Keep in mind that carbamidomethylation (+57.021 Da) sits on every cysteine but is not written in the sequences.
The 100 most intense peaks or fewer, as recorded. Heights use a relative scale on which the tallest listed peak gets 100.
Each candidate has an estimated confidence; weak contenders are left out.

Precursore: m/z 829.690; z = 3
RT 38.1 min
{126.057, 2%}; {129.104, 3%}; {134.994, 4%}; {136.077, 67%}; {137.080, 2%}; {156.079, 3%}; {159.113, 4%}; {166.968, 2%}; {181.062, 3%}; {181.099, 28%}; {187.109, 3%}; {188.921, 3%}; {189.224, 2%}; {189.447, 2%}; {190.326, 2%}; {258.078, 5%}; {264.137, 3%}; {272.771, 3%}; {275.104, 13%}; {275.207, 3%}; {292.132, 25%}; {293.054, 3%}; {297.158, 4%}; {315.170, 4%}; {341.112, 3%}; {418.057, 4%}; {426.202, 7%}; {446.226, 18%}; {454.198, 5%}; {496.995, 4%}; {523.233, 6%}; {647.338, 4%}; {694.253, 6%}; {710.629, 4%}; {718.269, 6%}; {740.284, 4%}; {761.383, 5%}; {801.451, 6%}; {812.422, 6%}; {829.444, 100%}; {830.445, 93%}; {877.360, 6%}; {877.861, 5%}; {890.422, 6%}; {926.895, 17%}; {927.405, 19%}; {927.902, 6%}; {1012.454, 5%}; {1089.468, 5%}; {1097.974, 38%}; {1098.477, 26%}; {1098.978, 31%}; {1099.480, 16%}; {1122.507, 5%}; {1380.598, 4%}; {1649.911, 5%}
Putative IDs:
- YQGDGIVEDEEETMENNEEKK with an M+1 precursor | 90%
Modified residues: none
Elemental formula: C101H156N26O45S
Theoretical neutral mass: 2485.0439 Da
Explained intensity: 43%
Backbone bonds with an ion: 9 of 20
Organism: Homo sapiens
Order not shown by the fragments: Y1-Q2, G3-I6, E8-E10, T13-M14, N17-E19
Identified fragments: {"129.104": "y1-H2O", "136.077": "imm. Y", "137.080": "imm. Y+i", "264.137": "a2", "275.104": "b2-NH3", "275.207": "y2", "292.132": "b2", "315.170": "y5-H2O(2+)", "647.338": "y5", "761.383": "y6", "877.360": "y14(2+)", "877.861": "y14(2+)+i", "890.422": "y7", "926.895": "y15(2+)", "1089.468": "y19-NH3(2+)", "1097.974": "y19(2+)", "1098.477": "y19(2+)+i", "1098.978": "y19(2+)+2i", "1099.480": "y19(2+)+3i", "1122.507": "y9", "1380.598": "y11"}

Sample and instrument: The biological material was derived from Homo sapiens. Peptides were produced with trypsin as the protease. The method of fragmentation was HCD.